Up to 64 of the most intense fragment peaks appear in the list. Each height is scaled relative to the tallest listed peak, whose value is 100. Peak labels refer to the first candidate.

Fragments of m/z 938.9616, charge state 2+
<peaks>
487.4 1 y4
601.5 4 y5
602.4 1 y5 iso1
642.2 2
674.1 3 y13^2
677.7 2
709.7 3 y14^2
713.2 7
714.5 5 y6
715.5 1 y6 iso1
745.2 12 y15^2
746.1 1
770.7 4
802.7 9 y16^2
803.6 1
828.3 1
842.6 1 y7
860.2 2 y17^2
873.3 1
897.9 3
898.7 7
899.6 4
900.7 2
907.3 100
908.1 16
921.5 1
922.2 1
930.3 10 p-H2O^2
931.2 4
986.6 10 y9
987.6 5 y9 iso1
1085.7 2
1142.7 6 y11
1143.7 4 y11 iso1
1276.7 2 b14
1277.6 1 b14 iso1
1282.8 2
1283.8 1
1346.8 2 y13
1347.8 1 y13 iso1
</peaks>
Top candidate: ASDDAAGM[Oxidation]GVSGKINAQIR
Certainty: very strong
PTMs: oxidation on M8
Calculated mass: 1875.9109 Da
Error: -1.2 ppm
Species: Borreliella burgdorferi
Precursor neutral mass: 1875.909 Da

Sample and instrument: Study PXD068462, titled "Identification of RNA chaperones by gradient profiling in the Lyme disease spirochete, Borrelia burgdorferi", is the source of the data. Sample origin: Borreliella burgdorferi. Gradient profiling of Borrelia burgdorferi lysate on a glycerol gradient to find RNA-binding proteins that co-sediment with small RNAs and nascent mRNAs. Proteins in each gradient fraction of one lysate were identified by label-free LC-MS/MS; candidate proteins were then tested for RNA chaperone activity in vitro. Sample details: run type: fraction series; strain: B31-5A4; material: cell lysate; medium: BSK-II medium; extract: glycerol gradient 10-40% fraction; fraction: fraction 1. enzyme=trypsin. Spectra were acquired by CID fragmentation; the instrument was LTQ Orbitrap Velos. Low-resolution MS/MS; allow 0.5 m/z on fragment masses.